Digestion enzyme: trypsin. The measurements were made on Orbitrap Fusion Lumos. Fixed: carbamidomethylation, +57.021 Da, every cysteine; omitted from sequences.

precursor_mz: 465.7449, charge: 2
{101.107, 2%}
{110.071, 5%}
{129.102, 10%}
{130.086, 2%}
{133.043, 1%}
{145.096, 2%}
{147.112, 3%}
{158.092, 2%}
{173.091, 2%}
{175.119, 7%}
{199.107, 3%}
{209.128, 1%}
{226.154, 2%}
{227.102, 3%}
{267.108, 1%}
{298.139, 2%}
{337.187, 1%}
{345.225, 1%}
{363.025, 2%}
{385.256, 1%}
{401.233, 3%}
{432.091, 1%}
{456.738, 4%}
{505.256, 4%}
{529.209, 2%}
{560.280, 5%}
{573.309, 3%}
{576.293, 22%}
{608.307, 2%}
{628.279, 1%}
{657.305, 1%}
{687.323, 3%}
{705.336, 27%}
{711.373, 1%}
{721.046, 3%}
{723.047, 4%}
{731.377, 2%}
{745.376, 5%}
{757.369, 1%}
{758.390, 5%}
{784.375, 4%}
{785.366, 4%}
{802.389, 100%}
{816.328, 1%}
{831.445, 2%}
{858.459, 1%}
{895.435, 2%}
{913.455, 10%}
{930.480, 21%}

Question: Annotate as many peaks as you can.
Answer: 175.119: y1; 345.225: y3; 505.256: y4; 576.293: y5; 705.336: y6; 802.389: y7; 226.154: b2; 657.305: b6; 158.092: y1-NH3; 687.323: y6-H2O; 784.375: y7-H2O; 785.366: y7-NH3; 209.128: b2-NH3; 337.187: b3-H2O; 101.107: a1; 456.738: p-H2O 2+; 930.480: p; 199.107: int PE-CO; 227.102: int PE; 298.139: int PEA; 529.209: int PEACA; 628.279: int PEACAV; 133.043: imm. C(cam)

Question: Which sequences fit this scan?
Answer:
  KPEACAVR	99%

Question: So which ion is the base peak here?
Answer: m/z 802.389 is due to y7, that is, the last 7 residues (PEACAVR), charge 1+.